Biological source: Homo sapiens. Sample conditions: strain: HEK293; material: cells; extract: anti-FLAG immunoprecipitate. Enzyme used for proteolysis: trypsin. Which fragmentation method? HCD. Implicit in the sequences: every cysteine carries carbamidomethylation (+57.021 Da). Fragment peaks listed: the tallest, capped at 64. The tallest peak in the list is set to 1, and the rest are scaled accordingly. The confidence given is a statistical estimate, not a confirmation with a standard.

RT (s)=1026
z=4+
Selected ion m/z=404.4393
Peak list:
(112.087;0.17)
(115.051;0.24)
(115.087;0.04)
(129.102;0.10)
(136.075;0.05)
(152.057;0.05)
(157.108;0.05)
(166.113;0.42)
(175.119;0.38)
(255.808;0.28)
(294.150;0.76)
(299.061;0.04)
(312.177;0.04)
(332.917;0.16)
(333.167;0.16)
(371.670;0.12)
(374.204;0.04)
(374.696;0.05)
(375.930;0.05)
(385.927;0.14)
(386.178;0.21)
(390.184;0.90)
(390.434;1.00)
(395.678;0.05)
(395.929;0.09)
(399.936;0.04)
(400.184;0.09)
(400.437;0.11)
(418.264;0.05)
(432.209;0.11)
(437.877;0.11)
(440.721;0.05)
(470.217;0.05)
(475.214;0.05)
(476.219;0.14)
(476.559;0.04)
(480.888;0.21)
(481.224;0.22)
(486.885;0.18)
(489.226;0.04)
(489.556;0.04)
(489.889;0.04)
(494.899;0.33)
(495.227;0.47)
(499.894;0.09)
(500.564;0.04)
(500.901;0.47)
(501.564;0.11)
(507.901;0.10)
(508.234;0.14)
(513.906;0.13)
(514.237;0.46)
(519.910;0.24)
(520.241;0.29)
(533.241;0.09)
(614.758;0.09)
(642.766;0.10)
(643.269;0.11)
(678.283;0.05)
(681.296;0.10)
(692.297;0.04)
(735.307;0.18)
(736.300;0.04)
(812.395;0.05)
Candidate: GGGDRYEDRYDRR, probability 95%
Chemical formula: C65H99N25O24 | Calculated mass: 1613.7295 Da | Precursor mass error: -0.9 ppm | Bonds covered: 6 of 12 | Neutral mass: 1613.728 Da | Order not shown by the fragments: G3-E7, R9-D11
Assigned peaks:
175.119: y1
166.113: y2^2
255.808: y5^3
440.721: y6^2
294.150: y6^3
500.901: y11^3
375.930: y11^4
519.910: y12^3
390.184: y12^4
115.051: b2
735.307: b7
642.766: b11^2
157.108: y1-H2O
374.204: y5-H2O^2
374.696: y5-NH3^2
432.209: y6-NH3^2
399.936: precursor-H2O^4
400.184: precursor-NH3^4
386.178: int. GGDR
112.087: R-NH3 immonium
136.075: Y immonium
390.434: y12^4 isotope
400.437: precursor-NH3^4 isotope
520.241: y12^3 isotope
643.269: b11^2 isotope